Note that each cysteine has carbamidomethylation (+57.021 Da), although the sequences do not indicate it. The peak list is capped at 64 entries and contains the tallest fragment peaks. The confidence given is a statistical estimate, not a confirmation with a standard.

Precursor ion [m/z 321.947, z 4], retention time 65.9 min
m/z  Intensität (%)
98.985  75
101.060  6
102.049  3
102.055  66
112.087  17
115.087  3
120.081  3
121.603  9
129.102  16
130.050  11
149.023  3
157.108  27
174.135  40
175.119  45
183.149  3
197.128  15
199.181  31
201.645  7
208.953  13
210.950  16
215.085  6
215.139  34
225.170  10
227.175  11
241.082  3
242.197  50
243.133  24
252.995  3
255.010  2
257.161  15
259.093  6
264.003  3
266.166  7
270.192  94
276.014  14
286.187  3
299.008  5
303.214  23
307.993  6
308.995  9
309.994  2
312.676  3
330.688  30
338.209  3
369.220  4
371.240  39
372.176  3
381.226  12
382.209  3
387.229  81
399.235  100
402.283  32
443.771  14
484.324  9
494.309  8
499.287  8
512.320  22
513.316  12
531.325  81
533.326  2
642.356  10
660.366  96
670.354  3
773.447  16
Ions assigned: 175.119 is y1 +R, 303.214 is y2 +K, 402.283 is y3 +V, 201.645 is y3(2+), 531.325 is y4 +E, 266.166 is y4(2+), 660.366 is y5 +E, 330.688 is y5(2+), 773.447 is y6 +L, 387.229 is y6(2+), 443.771 is y7(2+) +L, 270.192 is b2 +RI, 399.235 is b3 +E, 512.320 is b4 +L, 157.108 is y1-H2O, 286.187 is y2-NH3, 513.316 is y4-H2O, 257.161 is y4-H2O(2+), 642.356 is y5-H2O, 499.287 is y8-H2O(2+), 381.226 is b3-H2O, 382.209 is b3-NH3, 494.309 is b4-H2O, 242.197 is a2, 371.240 is a3, 484.324 is a4, 199.181 is internal-LL-CO, 215.139 is internal-IE-CO, 227.175 is internal-LL, 241.082 is internal-EE-H2O, 243.133 is internal-IE, 259.093 is internal-EE, 372.176 is internal-LEE, 102.055 is immonium E, 112.087 is immonium R-NH3
Interpretation: RIELLEEVKR - 0.99
PTMs: none
Elemental formula: C56H101N17O17
Theoretical neutral mass: 1283.7561 Da
Protein's organism: Homo sapiens
Observed mass: 1283.759 Da
Order taken from the database: R1-I2

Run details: The sample originates from Homo sapiens. Conditions of this sample: strain: HEK293T; material: cells. The digestion used trypsin. The fragmentation method was HCD.